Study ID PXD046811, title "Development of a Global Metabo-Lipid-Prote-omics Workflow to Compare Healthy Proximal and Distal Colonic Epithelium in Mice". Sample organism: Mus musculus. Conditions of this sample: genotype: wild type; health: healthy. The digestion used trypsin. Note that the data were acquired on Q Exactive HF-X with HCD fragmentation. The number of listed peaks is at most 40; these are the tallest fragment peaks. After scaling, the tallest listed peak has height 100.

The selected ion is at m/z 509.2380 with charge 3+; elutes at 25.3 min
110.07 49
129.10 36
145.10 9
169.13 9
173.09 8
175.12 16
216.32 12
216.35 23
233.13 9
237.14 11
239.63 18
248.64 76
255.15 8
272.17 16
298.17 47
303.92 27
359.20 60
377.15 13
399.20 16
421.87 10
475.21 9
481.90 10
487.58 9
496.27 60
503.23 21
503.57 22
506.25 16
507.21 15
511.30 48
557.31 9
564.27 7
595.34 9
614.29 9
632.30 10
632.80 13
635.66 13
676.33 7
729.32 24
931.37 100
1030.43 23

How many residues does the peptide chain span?
13 residues in total.

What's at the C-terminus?
Arginine (R)

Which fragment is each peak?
[(175.12, "y1 +R"), (272.17, "y2 +P"), (359.20, "y3 +S"), (496.27, "y4 +H"), (248.64, "y4^2+"), (595.34, "y5 +V"), (298.17, "y5^2+"), (399.20, "y7^2+ +SD"), (614.29, "b5"), (729.32, "b6 +D"), (931.37, "b8 +SD"), (1030.43, "b9 +V"), (255.15, "y2-NH3"), (239.63, "y4-H2O^2+"), (507.21, "b9-NH3^2+"), (503.23, "precursor-H2O^3+"), (237.14, "internal VH"), (110.07, "imm H")]

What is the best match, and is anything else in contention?
LNRDDDSDVHSPR
P(correct): 99%

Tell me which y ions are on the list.
y1, y2, y3, y4, y5 and y7.

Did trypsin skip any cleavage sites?
1, C-terminal to R3.

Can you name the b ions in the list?
b5, b6, b8 and b9.